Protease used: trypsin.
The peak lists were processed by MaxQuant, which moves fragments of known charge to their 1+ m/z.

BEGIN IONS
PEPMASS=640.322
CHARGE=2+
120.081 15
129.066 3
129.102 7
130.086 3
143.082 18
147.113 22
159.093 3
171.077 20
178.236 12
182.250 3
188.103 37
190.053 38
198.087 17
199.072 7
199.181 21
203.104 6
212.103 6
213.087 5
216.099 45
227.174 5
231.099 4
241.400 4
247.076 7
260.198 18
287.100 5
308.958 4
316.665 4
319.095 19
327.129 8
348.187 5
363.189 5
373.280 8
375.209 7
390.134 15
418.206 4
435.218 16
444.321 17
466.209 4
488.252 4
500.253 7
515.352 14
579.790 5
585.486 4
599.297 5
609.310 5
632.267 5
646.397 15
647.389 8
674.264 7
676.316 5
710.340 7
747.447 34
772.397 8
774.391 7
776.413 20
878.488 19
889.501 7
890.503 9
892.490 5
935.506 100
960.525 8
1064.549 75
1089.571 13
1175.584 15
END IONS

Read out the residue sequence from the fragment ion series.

The precursor appears at m/z 640.322 with charge 2+; its neutral mass is 1278.629 Da.

y ladder, starting at 19.018 for water plus a proton, read from the C-terminus:
y1 147.113: +128.095 = K
y2 260.198: +113.085 = L/I
y3 373.280: +113.082 = L/I
y4 444.321: +71.041 = A
y5 515.352: +71.031 = A
y6 646.397: +131.045 = M
y7 747.447: +101.050 = T
y8 878.488: +131.041 = M
y9 935.506: +57.018 = G
y10 1064.549: +129.043 = E
Step from the last y ion to MH+: 215.09 = a gap that fits N + T, or Q + S (order open)

The steps fix {215.09}EGMTMAALLK, where a mass stands for residues that they leave open. Any L could be I.

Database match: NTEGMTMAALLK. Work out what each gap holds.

NT accounts for the 215.09 gap (calc. 215.091).
Calculated mass 1278.631 Da; observed 1278.629 Da.

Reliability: 0.99
Fragment assignments: 129.102 -> y1-H2O | 130.086 -> y1-NH3 | 143.082 -> int(AA) | 147.113 -> y1 | 188.103 -> a2 | 198.087 -> b2-H2O | 199.072 -> b2-NH3 | 199.181 -> int(LL-CO) | 203.104 -> int(TE-CO) | 213.087 -> int(TE-H2O) | 216.099 -> b2 | 227.174 -> int(LL) | 231.099 -> int(TE) | 260.198 -> y2 | 327.129 -> b3-H2O | 373.280 -> y3 | 444.321 -> y4 | 515.352 -> y5 | 646.397 -> y6 | 747.447 -> y7 | 878.488 -> y8 | 935.506 -> y9 | 1064.549 -> y10